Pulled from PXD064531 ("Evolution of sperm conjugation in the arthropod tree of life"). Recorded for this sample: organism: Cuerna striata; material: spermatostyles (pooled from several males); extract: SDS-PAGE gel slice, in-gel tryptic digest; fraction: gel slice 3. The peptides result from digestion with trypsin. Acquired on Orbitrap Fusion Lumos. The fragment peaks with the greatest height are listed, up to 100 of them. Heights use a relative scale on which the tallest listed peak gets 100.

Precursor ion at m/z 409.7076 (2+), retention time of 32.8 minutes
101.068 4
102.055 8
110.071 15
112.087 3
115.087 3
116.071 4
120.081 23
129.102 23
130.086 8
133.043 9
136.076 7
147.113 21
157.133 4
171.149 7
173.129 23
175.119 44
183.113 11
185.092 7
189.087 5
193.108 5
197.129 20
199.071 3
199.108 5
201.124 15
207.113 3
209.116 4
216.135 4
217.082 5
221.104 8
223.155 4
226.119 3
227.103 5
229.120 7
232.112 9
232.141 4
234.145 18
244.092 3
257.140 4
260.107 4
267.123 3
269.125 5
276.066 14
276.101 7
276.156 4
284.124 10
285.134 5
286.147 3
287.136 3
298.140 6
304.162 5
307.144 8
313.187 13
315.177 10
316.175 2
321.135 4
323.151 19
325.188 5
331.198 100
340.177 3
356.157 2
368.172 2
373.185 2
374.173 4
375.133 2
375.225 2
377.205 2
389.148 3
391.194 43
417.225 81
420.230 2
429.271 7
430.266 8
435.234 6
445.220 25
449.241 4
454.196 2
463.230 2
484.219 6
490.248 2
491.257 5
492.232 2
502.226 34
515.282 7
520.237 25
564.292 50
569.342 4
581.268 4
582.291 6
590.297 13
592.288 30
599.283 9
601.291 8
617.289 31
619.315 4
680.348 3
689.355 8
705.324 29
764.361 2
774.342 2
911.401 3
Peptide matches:
1. LDC(cam)VPSK	99%
Mods: carbamidomethylation on C3 | Formula: C34H59N9O12S | Calculated mass: 817.4004 Da | Precursor mass error: +0.3 ppm | Backbone bonds with an ion: 6 of 6 | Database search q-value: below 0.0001 | Order not shown by the fragments: none
Matched peaks: 331.20 [y3]; 705.32 [y6]; 129.10 [y1-H2O]; 147.11 [y1]; 234.15 [y2]; 201.12 [a2]; 590.30 [y5]; 313.19 [y3-H2O]; 133.04 [C(cam) immonium]; 430.27 [y4]; 130.09 [y1-NH3]; 229.12 [b2]; 216.14 [y2-H2O]; 287.14 [y5-NH3++]; 389.15 [b3]; 375.13 [internal DC(cam)V]